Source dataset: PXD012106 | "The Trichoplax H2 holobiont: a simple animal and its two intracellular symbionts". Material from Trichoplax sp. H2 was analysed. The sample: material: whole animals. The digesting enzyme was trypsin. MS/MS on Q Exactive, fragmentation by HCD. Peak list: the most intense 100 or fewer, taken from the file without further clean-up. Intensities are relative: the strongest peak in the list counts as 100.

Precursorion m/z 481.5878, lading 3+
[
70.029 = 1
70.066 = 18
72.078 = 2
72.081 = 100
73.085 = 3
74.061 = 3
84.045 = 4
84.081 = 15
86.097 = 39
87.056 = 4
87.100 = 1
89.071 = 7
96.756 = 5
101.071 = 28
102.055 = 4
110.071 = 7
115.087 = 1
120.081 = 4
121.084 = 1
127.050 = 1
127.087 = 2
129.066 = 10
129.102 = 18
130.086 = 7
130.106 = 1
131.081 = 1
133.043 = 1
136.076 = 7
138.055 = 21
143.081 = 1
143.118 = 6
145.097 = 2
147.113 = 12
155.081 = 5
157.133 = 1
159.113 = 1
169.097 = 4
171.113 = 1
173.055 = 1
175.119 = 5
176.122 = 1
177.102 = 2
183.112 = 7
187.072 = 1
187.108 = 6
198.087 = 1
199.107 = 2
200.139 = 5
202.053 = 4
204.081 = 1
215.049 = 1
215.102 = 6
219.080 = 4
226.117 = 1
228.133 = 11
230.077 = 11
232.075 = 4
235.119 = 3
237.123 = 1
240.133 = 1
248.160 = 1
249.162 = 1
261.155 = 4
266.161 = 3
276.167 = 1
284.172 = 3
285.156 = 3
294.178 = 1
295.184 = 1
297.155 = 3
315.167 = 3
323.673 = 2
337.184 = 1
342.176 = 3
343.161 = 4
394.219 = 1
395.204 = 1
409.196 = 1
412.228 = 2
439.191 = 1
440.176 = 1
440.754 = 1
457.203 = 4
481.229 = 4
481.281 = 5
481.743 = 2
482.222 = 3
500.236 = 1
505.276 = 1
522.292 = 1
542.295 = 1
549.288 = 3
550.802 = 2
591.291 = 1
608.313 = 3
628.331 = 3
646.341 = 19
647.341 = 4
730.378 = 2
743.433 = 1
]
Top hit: GAVDGGLNIPHQHK (almost certain)
Monoisotopic mass: 1441.7426 Da
Bonds covered: 10 of 13
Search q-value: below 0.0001
Protein match: Large ribosomal subunit protein uL18 (TRIADDRAFT_37180, B3RNF8)
Residues: 165-178
Annotated peaks: 70.066 imm(P), 72.081 imm(V), 73.085 imm(V) iso1, 74.061 y1++, 84.045 imm(Q-NH3), 84.081 imm(K-NH3), 86.097 imm(L/I), 87.056 imm(N), 87.100 imm(L/I) iso1, 101.071 a2, 110.071 imm(H), 129.066 b2, 129.102 y1-H2O, 130.086 y1-NH3, 130.106 y1-H2O iso1, 143.118 int(AV-CO), 147.113 y1, 171.113 int(AV), 173.055 int(DG), 187.108 int(VD-CO), 200.139 a3, 215.102 int(VD), 228.133 b3, 230.077 int(DGG), 235.119 int(PH), 266.161 y2-H2O, 284.172 y2, 285.156 int(GLN), 315.167 a4, 323.673 y5++, 342.176 int(GGLN), 343.161 b4, 394.219 y3-H2O, 395.204 y3-NH3, 412.228 y3, 439.191 b6-H2O, 457.203 b6, 500.236 int(PHQH), 522.292 y9++, 549.288 y4, 550.802 y10++, 608.313 y11++, 646.341 y5, 647.341 y5 iso1